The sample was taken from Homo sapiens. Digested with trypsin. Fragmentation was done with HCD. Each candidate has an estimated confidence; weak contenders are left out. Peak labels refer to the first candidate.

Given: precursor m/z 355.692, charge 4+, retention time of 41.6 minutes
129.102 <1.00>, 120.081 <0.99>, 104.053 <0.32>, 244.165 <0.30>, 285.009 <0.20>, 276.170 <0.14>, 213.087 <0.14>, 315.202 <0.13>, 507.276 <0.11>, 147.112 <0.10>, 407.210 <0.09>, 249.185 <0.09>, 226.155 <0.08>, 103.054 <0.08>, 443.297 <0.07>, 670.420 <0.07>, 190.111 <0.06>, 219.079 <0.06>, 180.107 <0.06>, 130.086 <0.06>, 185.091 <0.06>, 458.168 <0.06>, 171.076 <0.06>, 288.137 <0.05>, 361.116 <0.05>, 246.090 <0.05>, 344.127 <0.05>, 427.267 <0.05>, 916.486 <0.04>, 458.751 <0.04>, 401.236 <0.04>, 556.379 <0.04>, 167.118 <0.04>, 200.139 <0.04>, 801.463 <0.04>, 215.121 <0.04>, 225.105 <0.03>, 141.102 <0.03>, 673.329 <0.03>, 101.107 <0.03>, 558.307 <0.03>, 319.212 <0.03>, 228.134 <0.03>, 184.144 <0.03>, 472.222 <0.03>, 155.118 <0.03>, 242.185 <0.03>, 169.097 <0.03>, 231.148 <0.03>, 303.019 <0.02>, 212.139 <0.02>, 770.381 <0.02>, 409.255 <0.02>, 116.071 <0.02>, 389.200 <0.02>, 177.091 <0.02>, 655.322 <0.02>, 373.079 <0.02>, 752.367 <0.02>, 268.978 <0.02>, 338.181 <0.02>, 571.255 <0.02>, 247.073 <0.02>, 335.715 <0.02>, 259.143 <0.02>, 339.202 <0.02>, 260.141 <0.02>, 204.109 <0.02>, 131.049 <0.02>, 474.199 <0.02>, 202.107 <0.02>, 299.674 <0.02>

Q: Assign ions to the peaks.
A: 101.107 -> K immonium; 104.053 -> M immonium; 120.081 -> F immonium; 129.102 -> y1-H2O; 130.086 -> y1-NH3; 141.102 -> int(AP-CO); 147.112 -> y1; 169.097 -> int(AP); 185.091 -> int(PD-CO); 200.139 -> int(KA); 204.109 -> b3²⁺; 213.087 -> int(PD); 219.079 -> int(DM-CO); 226.155 -> y2-H2O; 228.134 -> int(NI); 242.185 -> int(IK); 244.165 -> y2; 246.090 -> int(MN); 247.073 -> int(DM); 259.143 -> b2-NH3; 260.141 -> int(KM); 276.170 -> b2; 315.202 -> y3; 335.715 -> y6²⁺; 344.127 -> int(MPD); 361.116 -> int(DMN); 389.200 -> b3-H2O; 401.236 -> y7²⁺; 407.210 -> b3; 427.267 -> int(NIKA); 443.297 -> y4; 458.168 -> int(PDMN); 458.751 -> y8²⁺; 472.222 -> int(KMPD); 474.199 -> int(DMNI); 507.276 -> y9²⁺; 556.379 -> y5; 571.255 -> int(PDMNI); 670.420 -> y6; 801.463 -> y7; 916.486 -> y8

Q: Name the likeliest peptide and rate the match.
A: FKMPDMNIKAPK, 99%

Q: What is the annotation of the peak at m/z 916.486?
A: m/z 916.486: y8, the last 8 residues (DMNIKAPK), charge 1+.

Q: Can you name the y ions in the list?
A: y1, y2, y3, y4, y5, y6, y7, y8 and y9.

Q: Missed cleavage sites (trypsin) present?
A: 2 in total, after K2 and K9.